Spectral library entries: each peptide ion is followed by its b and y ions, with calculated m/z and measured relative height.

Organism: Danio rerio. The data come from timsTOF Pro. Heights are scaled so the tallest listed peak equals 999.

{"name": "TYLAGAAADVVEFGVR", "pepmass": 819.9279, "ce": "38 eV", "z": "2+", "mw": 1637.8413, "MZ": [274.187, 331.209, 378.202, 449.239, 478.277, 506.261, 577.298, 607.320, 648.335, 706.388, 719.372, 805.457, 834.399, 920.484, 933.468, 991.521, 1032.536, 1062.558, 1133.595, 1161.579, 1190.616, 1261.654, 1308.647, 1374.738], "height": [52, 92, 999, 18, 104, 34, 181, 48, 68, 78, 93, 119, 60, 19, 57, 118, 37, 10, 46, 32, 53, 285, 10, 10], "annotation": ["y2+", "y3+", "b3+", "b4+", "y4+", "b5+", "b6+", "y5+", "b7+", "y6+", "b8+", "y7+", "b9+", "y8+", "b10+", "y9+", "b11+", "y10+", "y11+", "b12+", "y12+", "y13+", "b13+", "y14+"]}

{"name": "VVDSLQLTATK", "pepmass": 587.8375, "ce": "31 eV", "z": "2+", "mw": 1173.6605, "MZ": [248.160, 314.171, 319.198, 401.203, 420.245, 514.287, 533.329, 642.346, 661.388, 755.430, 774.472, 861.504, 976.531, 1075.599], "height": [292, 292, 226, 277, 663, 255, 561, 80, 933, 175, 759, 350, 999, 73], "annotation": ["y2+", "b3+", "y3+", "b4+", "y4+", "b5+", "y5+", "b6+", "y6+", "b7+", "y7+", "y8+", "y9+", "y10+"]}

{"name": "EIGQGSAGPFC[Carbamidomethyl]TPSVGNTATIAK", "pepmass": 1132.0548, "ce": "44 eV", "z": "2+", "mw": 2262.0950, "MZ": [218.150, 331.234, 432.282, 485.235, 503.319, 572.267, 604.366, 643.305, 700.326, 718.409, 775.431, 797.379, 874.499, 944.447, 961.531, 1058.584, 1104.478, 1159.632, 1205.526, 1319.662, 1620.805], "height": [416, 216, 749, 982, 966, 316, 483, 350, 999, 666, 882, 549, 899, 816, 866, 766, 216, 150, 400, 166, 183], "annotation": ["y2+", "y3+", "y4+", "b5+", "y5+", "b6+", "y6+", "b7+", "b8+", "y7+", "y8+", "b9+", "y9+", "b10+", "y10+", "y11+", "b11+", "y12+", "b12+", "y13+", "y16+"]}

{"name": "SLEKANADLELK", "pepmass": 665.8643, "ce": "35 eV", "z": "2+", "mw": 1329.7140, "MZ": [201.123, 260.197, 330.166, 389.239, 458.261, 502.324, 529.298, 617.350, 643.341, 688.388, 714.378, 802.430, 829.405, 873.468, 942.489, 1001.563, 1071.532, 1130.605, 1184.616], "height": [163, 191, 56, 474, 101, 572, 416, 244, 96, 399, 247, 825, 577, 999, 199, 281, 199, 148, 92], "annotation": ["b2+", "y2+", "b3+", "y3+", "b4+", "y4+", "b5+", "y5+", "b6+", "y6+", "b7+", "y7+", "b8+", "y8+", "b9+", "y9+", "b10+", "y10+", "b11+"]}

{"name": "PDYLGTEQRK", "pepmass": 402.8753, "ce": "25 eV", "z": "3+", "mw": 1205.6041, "MZ": [213.087, 280.661, 303.214, 331.185, 359.696, 376.150, 416.238, 431.272, 489.234, 497.769, 546.256, 555.283, 560.315, 647.304, 661.363, 718.384, 831.468], "height": [473, 285, 315, 511, 376, 293, 496, 706, 105, 533, 165, 451, 330, 173, 646, 999, 293], "annotation": ["b2+", "y4++", "y2+", "y5++", "y6++", "b3+", "y7++", "y3+", "b4+", "y8++", "b5+", "y9++", "y4+", "b6+", "y5+", "y6+", "y7+"]}

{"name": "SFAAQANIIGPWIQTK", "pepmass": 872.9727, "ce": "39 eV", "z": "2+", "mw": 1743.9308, "MZ": [235.108, 248.160, 306.145, 376.219, 377.182, 489.303, 505.241, 576.278, 675.382, 690.321, 772.435, 803.405, 829.457, 916.489, 942.541, 973.510, 1169.668], "height": [441, 338, 646, 426, 573, 999, 294, 220, 279, 132, 720, 588, 617, 749, 132, 176, 661], "annotation": ["b2+", "y2+", "b3+", "y3+", "b4+", "y4+", "b5+", "b6+", "y5+", "b7+", "y6+", "b8+", "y7+", "b9+", "y8+", "b10+", "y10+"]}

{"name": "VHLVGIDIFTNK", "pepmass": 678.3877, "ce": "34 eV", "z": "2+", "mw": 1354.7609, "MZ": [237.135, 261.156, 350.219, 362.203, 449.287, 506.309, 509.272, 619.393, 622.356, 734.420, 737.383, 847.504, 850.467, 907.488, 994.572, 1006.557, 1095.620, 1119.641, 1209.663], "height": [599, 71, 999, 228, 51, 109, 127, 61, 52, 30, 29, 59, 109, 90, 113, 63, 12, 30, 14], "annotation": ["b2+", "y2+", "b3+", "y3+", "b4+", "b5+", "y4+", "b6+", "y5+", "b7+", "y6+", "b8+", "y7+", "y8+", "b9+", "y9+", "b10+", "y10+", "b11+"]}

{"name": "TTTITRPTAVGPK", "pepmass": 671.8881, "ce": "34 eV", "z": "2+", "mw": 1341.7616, "MZ": [244.166, 301.187, 304.150, 400.255, 471.293, 669.393, 674.383, 771.436, 825.494, 872.484, 926.542, 943.521, 1039.626, 1042.589, 1099.611, 1140.674], "height": [927, 554, 626, 999, 325, 638, 541, 277, 301, 120, 253, 505, 156, 602, 253, 530], "annotation": ["y2+", "y3+", "b3+", "y4+", "y5+", "y7+", "b6+", "b7+", "y8+", "b8+", "y9+", "b9+", "y10+", "b10+", "b11+", "y11+"]}

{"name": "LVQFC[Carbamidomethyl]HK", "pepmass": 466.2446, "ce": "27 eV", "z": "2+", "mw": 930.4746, "MZ": [284.172, 341.218, 444.202, 488.287, 591.271, 719.329, 785.376, 818.398], "height": [252, 211, 999, 143, 805, 579, 34, 504], "annotation": ["y2+", "b3+", "y3+", "b4+", "y4+", "y5+", "b6+", "y6+"]}

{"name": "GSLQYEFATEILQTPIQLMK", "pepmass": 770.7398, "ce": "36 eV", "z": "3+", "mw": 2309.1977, "MZ": [258.145, 278.153, 316.694, 365.220, 386.203, 391.237, 415.744, 479.773, 519.296, 536.315, 549.267, 632.380, 657.378, 678.309, 729.433, 825.378, 830.480, 896.415, 958.539, 997.463, 1071.623, 1126.505, 1184.707, 1239.589, 1414.797], "height": [267, 129, 174, 42, 171, 243, 132, 27, 198, 75, 237, 30, 129, 321, 999, 123, 636, 177, 294, 33, 372, 99, 123, 90, 99], "annotation": ["b3+", "y2+", "y5++", "y6++", "b4+", "y3+", "y7++", "y8++", "y4+", "y9++", "b5+", "y5+", "y11++", "b6+", "y6+", "b7+", "y7+", "b8+", "y8+", "b9+", "y9+", "b10+", "y10+", "b11+", "y12+"]}